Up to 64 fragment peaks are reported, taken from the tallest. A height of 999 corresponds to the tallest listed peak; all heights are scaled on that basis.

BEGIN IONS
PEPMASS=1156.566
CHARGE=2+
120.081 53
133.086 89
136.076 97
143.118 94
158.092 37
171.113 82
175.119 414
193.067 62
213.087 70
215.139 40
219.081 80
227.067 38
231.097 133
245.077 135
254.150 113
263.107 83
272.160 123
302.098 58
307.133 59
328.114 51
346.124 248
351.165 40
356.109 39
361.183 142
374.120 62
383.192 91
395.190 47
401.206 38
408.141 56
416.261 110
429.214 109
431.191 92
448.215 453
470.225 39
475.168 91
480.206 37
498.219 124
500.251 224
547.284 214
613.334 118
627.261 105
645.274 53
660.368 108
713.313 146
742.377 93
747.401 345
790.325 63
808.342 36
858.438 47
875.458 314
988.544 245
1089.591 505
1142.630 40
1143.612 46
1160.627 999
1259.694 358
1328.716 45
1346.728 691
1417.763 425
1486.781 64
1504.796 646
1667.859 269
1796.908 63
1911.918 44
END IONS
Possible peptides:
  GLTEDEYSASVATLQSLVSGER: firm, 99%
Formula: C97H158N26O39
Monoisotopic mass: 2311.1179 Da
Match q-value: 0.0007
Measured neutral mass: 2311.117 Da
Stretches of unproven order: G1-L2, G20-E21
Fragment matches:
immonium Y	136.076
a2	143.118
y1-17	158.092
b2	171.113
y1	175.119
internal TE-18	213.087
internal LT	215.139
internal ED-18	227.067
internal TE	231.097
internal ED	245.077
b3-18	254.150
b3	272.160
internal TED-18	328.114
internal TED	346.124
internal EDE-18	356.109
y3	361.183
internal EDE	374.120
b4-18	383.192
b4	401.206
internal DEY	408.141
y4-17	431.191
y4	448.215
internal TEDE	475.168
b5-18	498.219
y5	547.284
b6-18	627.261
b6	645.274
y6	660.368
y7	747.401
b7-18	790.325
b7	808.342
y8-17	858.438
y8	875.458
y9	988.544
y10	1089.591
y11	1160.627
y12	1259.694
y13-18	1328.716
y13	1346.728
y14	1417.763
y15-18	1486.781
y15	1504.796
y16	1667.859
y17	1796.908
y18	1911.918

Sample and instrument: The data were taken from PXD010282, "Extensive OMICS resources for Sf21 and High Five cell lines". The study covers Spodoptera frugiperda and Trichoplusia ni. The sample: strain: Sf21; material: cells; extract: tryptic peptides, high pH reversed-phase prefractionated; method: MaxQuant Andromeda peak list, HCD FTMS. Proteins were subjected to digestion with trypsin. Multiply charged fragments may be listed at their singly charged m/z, since the data were charge-deconvoluted.